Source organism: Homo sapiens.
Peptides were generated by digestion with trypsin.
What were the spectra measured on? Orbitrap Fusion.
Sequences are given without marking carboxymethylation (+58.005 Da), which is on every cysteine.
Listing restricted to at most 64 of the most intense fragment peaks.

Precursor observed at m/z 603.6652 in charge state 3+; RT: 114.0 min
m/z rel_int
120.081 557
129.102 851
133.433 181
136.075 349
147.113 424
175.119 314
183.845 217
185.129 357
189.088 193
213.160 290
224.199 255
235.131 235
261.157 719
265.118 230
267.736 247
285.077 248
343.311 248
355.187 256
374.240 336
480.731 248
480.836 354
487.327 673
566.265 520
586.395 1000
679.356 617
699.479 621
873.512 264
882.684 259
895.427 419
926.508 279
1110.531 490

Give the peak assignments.
y1 147.113
y2 261.157
y3 374.240
y4 487.327
y5 586.395
y6 699.479
b4 566.265
b5 679.356
b7 895.427
b9 1110.531
y1-H2O 129.102
internal LV 213.160
Y immonium 136.075

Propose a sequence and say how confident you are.
  KYCILTDSQLVLLNK [very high, 99%]